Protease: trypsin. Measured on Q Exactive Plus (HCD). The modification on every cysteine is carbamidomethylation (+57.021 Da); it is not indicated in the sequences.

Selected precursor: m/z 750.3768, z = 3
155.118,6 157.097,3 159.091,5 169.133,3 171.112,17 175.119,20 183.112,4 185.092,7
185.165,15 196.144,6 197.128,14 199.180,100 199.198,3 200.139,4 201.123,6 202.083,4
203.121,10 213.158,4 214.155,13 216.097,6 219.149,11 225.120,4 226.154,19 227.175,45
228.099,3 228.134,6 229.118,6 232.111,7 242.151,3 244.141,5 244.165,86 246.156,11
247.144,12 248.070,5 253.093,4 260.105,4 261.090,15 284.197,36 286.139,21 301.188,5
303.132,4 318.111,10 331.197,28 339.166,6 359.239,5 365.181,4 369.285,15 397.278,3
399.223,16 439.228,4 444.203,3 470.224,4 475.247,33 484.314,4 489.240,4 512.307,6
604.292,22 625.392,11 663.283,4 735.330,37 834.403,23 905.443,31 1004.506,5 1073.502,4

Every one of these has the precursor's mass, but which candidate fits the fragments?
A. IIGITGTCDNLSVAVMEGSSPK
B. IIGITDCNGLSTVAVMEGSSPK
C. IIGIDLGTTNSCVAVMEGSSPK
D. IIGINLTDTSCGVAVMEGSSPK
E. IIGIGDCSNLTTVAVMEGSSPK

Candidate C. Matching the b and y ions to the spectrum gives 11 for A, 11 for B, 13 for C, 11 for D and 11 for E.

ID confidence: 0.99
Fragment matches: [(157.097, "y3-18^2"), (171.112, "internal IG"), (185.092, "internal SP"), (199.180, "a2"), (201.123, "internal ID-28"), (202.083, "internal NS"), (216.097, "internal TN"), (226.154, "y2-18"), (227.175, "b2"), (229.118, "internal ID"), (232.111, "internal CV-28"), (244.165, "y2"), (248.070, "internal SC"), (260.105, "internal CV"), (261.090, "internal ME"), (284.197, "b3"), (286.139, "internal GID"), (303.132, "internal TNS"), (318.111, "internal MEG"), (331.197, "y3"), (369.285, "a4"), (397.278, "b4"), (399.223, "internal IGID"), (475.247, "y5"), (484.314, "a5"), (512.307, "b5"), (604.292, "y6"), (625.392, "b6"), (735.330, "y7"), (834.403, "y8"), (905.443, "y9"), (1004.506, "y10")]